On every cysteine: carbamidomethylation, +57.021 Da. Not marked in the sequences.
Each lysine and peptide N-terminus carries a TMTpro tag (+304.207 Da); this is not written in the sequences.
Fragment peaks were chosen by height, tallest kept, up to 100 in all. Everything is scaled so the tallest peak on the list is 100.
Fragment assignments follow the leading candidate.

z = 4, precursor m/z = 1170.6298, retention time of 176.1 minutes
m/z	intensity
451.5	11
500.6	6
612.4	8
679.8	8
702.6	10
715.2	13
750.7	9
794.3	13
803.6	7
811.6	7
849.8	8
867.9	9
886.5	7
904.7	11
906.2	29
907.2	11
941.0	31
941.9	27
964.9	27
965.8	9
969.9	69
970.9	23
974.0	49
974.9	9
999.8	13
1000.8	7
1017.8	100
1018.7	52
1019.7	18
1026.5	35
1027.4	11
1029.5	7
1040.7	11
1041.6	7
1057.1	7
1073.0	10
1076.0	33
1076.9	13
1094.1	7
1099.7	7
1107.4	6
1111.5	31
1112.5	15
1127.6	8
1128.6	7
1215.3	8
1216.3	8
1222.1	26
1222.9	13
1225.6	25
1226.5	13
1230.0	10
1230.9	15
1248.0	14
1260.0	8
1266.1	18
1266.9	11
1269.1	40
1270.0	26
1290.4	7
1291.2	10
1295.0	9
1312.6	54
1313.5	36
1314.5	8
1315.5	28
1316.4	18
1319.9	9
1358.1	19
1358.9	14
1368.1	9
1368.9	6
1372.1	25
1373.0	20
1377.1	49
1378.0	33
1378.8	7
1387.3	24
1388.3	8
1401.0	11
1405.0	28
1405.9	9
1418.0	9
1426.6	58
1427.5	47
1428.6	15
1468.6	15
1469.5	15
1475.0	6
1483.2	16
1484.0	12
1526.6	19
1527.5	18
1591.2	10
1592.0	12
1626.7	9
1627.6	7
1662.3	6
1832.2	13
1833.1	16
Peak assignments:
ion	m/z
y1	451.5
y5	811.6
y11^2	941.0
y12^2	969.9
y13^2	1026.5
y14^2	1076.0
y15^2	1111.5
y18^2	1269.1
y19^2	1312.6
y20^2	1377.1
y21^2	1426.6
y22^2	1483.2
y23^2	1526.6
y24^2	1591.2
y25^2	1626.7
y26^2	1662.3
y30^2	1832.2
b5	702.6
b6	803.6
b8	1017.8
b20^2	1073.0
b23^2	1230.0
b24^2	1266.1
b25^2	1315.5
b26^2	1372.1
b7-H2O	886.5
y5-NH3 or y9^2	794.3
b8+i	1018.7
Putative peptide: TGPAATTLPDGAAAESLVESSEVAVIGFFKDVESDSAK
Match confidence: 99%
Modified residues: only the fixed ones | Molecular formula: C188[13C]21H335N43[15N]6O70 | Monoisotopic mass: 4678.4687 Da | Precursor error: +4.6 ppm | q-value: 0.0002 | Residues whose order the peaks leave open: T1-A5, T7-L8, P9-A12, S21-V23, F28-E33, S34-A37

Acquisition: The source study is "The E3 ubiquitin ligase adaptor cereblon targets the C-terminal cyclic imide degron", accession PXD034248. Species: Homo sapiens. The study asks whether C-terminal cyclic imides, formed by cyclization of glutamine or asparagine, act as degrons recognized by the thalidomide-binding domain of cereblon (CRBN). Proteomics covered immunoprecipitated proteins (TMT-labelled), a recombinant protein analysed by full scan, and ubiquitylation site identification. For digestion, trypsin was used. Fragmentation was done with CID. Fragment m/z values are accurate only to about 0.5.